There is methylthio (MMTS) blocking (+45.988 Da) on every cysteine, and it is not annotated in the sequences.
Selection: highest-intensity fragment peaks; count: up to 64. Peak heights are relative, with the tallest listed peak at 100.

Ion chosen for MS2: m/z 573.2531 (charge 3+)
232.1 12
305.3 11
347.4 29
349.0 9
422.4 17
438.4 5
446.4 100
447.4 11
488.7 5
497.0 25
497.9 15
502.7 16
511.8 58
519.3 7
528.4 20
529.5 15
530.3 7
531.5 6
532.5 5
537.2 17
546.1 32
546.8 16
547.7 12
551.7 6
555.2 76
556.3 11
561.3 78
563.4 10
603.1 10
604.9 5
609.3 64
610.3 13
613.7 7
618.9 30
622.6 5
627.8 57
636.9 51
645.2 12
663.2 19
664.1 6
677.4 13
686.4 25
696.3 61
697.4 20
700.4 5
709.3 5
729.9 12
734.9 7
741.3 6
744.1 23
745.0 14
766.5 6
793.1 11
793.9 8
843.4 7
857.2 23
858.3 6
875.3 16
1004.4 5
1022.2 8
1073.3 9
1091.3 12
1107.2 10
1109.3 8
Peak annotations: y2 +GR = 232.1; y4 +VD = 446.4; y5 +Y = 609.3; y5^2 = 305.3; y6 +S = 696.3; y7 +F = 843.4; y7^2 = 422.4; y9^2 +PD = 528.4; b5 = 663.2; b7 +PD = 875.3; b7^2 = 438.4; b8 +F = 1022.2; b8^2 = 511.8; b9 +S = 1109.3; b9^2 = 555.2; b10^2 +Y = 636.9; b11^2 +V = 686.4; b12^2 +D = 744.1; y9-18^2 = 519.3; b5-18 = 645.2; b8-18 = 1004.4; b8-18^2 = 502.7; b10-18^2 = 627.8; b11-18^2 = 677.4; b12-18^2 = 734.9; y4 isotope = 447.4; y5 isotope = 610.3; b5 isotope = 664.1; y6 isotope = 697.4
Shortlist:
#1 EFRDDPDFSYVDGR	near certain
Modifications: none | Chemical formula: C75H104N20O27 | Calculated monoisotopic mass: 1716.7380 Da | Precursor mass error: -0.3 ppm | Cleavages seen: 7 of 13 | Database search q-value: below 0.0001 | Protein match: Large ribosomal subunit protein mL52 (BEMITA_LOCUS4902, A0A9P0EZL1) | Observed mass: 1716.737 Da | Residues whose order the peaks leave open: E1-D5, P6-D7, G13-R14

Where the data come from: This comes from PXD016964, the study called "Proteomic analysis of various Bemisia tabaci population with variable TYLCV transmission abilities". In terms of species, the sample is from Bemisia tabaci. Sample details: material: whole adult insects; medium: cotton seedlings. Cleaved with trypsin. The peptides were measured on LTQ Orbitrap Velos. Fragment tolerance: 0.5 m/z.